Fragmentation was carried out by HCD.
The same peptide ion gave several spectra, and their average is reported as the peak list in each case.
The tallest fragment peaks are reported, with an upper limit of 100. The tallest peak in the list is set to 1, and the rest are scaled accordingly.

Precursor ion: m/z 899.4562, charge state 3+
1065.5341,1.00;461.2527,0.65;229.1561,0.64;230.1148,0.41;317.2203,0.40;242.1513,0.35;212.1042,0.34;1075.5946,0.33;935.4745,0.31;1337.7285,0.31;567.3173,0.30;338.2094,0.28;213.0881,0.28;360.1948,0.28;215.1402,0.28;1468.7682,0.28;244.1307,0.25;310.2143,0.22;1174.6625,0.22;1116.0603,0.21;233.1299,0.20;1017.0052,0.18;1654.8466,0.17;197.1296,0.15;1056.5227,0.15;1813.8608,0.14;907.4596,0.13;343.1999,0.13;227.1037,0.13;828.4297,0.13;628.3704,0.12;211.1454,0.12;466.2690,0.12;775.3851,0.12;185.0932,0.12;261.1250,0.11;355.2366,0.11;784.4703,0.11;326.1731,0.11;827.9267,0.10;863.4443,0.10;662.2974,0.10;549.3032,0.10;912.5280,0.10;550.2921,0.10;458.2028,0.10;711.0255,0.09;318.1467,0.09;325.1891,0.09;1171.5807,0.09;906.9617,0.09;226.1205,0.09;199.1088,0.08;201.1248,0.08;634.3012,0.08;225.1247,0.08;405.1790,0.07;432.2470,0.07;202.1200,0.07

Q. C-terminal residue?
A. Lysine, K.

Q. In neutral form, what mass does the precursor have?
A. Using (m/z − 1.00728) × 3, the mass is 2695.347 Da.

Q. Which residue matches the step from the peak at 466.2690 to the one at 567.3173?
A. A residue mass of 101.0477, that of threonine (T), matches the observed gap of 101.0483.

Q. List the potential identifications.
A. Q[-17.0265]LIQTPYGSAWMYVYQRPVDGLK
Conf.: high

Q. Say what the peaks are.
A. 1065.5341 = y(18)²⁺, 230.1148 = internal QT, 317.2203 = y(3), 242.1513 = internal IQ, 212.1042 = internal QT-H2O, 1075.5946 = y(9), 935.4745 = y(16)²⁺, 1337.7285 = y(11), 567.3173 = b(5), 338.2094 = b(3), 1468.7682 = y(12), 310.2143 = a(3), 1174.6625 = y(10), 1116.0603 = y(19)²⁺, 233.1299 = internal PY-CO, 1017.0052 = y(17)²⁺, 1654.8466 = y(13), 197.1296 = a(2), 1056.5227 = y(18)-H2O²⁺, 907.4596 = y(15)²⁺ isotope, 343.1999 = internal IQT, 828.4297 = y(13)²⁺ isotope, 628.3704 = y(6), 466.2690 = b(4), 261.1250 = internal PY, 355.2366 = internal LIQ, 784.4703 = y(7), 827.9267 = y(13)²⁺, 863.4443 = y(14)²⁺, 662.2974 = internal PYGSAW, 549.3032 = b(5)-H2O, 912.5280 = y(8), 550.2921 = b(5)-NH3, 318.1467 = internal PYG, 325.1891 = internal IQT-H2O, 1171.5807 = y(20)-NH3²⁺, 906.9617 = y(15)²⁺, 199.1088 = internal TP, 225.1247 = b(2), 405.1790 = internal PYGS, 432.2470 = y(4), 202.1200 = internal QT-CO